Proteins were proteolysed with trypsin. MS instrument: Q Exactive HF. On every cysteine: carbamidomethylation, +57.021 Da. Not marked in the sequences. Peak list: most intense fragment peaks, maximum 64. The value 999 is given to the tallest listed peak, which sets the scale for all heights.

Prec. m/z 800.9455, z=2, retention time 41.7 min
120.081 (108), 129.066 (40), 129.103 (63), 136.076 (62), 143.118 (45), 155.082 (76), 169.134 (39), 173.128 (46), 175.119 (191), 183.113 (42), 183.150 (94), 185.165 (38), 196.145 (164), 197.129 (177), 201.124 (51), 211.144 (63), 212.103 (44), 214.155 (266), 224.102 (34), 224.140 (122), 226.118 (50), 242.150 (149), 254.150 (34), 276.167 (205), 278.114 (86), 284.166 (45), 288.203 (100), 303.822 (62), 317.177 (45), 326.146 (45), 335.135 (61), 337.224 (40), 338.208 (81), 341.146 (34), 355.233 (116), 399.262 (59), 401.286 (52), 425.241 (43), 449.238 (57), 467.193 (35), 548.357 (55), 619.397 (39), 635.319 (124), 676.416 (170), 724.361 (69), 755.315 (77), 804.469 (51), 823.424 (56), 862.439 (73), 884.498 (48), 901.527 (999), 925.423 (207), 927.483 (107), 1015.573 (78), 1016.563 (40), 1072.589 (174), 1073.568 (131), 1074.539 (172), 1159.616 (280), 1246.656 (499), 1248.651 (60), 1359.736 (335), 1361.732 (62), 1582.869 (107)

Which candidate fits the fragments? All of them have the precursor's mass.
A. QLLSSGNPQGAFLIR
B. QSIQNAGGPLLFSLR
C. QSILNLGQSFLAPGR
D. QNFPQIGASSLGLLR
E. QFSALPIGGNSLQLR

QLLSSGNPQGAFLIR, option A. Ion matches (b and y): 15 for A, 2 for B, 2 for C, 3 for D and 2 for E.

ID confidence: 0.99
Marked peaks: 120.081 immonium F, 129.066 GA internal, 173.128 LS-CO internal, 175.119 y1, 183.113 LS-H2O internal, 201.124 LS internal, 212.103 NP internal, 214.155 a2, 224.140 b2-H2O, 226.118 PQ internal, 242.150 b2, 288.203 y2, 337.224 b3-H2O, 338.208 b3-NH3, 355.233 b3, 401.286 y3, 425.241 b4-NH3, 548.357 y4, 619.397 y5, 676.416 y6, 804.469 y7, 884.498 y8-NH3, 901.527 y8, 1015.573 y9, 1072.589 y10, 1159.616 y11, 1246.656 y12, 1359.736 y13